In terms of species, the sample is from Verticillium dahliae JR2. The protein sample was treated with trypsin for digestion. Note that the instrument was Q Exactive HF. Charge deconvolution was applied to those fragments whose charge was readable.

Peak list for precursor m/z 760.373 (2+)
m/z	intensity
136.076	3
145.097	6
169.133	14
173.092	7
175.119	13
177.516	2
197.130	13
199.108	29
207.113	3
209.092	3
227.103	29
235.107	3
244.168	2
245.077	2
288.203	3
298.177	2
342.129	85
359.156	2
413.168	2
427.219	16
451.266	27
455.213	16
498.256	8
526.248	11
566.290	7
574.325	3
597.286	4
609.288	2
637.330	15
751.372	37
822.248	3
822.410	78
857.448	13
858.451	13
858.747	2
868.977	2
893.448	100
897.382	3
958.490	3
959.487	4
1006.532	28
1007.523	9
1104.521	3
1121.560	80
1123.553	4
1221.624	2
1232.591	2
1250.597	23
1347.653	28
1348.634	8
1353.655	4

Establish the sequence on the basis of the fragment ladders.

Since the precursor at m/z 760.373 has charge 2+, its neutral mass is 1518.731 Da.

y ladder from the C-terminus, baseline water + proton = 19.018:
y1 175.119: +156.101 = R
y2 288.203: +113.084 = L/I
y3 451.266: +163.063 = Y
y4 566.290: +115.024 = D
y5 637.330: +71.040 = A
y6 751.372: +114.042 = N
y7 822.410: +71.038 = A
y8 893.448: +71.038 = A
y9 1006.532: +113.084 = L/I
y10 1121.560: +115.028 = D
y11 1250.597: +129.037 = E
y12 1347.653: +97.056 = P
Remainder from the last y ion to MH+: 172.09 = a gap consistent with A + T

Reading, N- to C-terminus: (172.09 Da)PEDLAANADYLR (unresolved stretches are given as masses). Read L as L or I.

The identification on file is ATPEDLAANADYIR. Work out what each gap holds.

AT accounts for the 172.09 gap (calc. 172.085).
Total: 1518.731 Da calculated, 1518.731 Da from the precursor.

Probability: 0.99
Peak identities:
- 893.448: y8
- 342.129: int. PED
- 1121.560: y10
- 822.410: y7
- 751.372: y6
- 199.108: int. TP
- 227.103: int. PE
- 1347.653: y12
- 1006.532: y9
- 451.266: y3
- 1250.597: y11
- 455.213: int. PEDL
- 637.330: y5
- 175.119: y1
- 526.248: int. PEDLA
- 566.290: y4
- 173.092: b2
- 145.097: a2
- 597.286: int. PEDLAA
- 136.076: Y immonium
- 1104.521: y10-NH3
- 288.203: y2
- 209.092: int. PE-H2O
- 1232.591: y11-H2O
- 245.077: int. ED
- 609.288: b6-H2O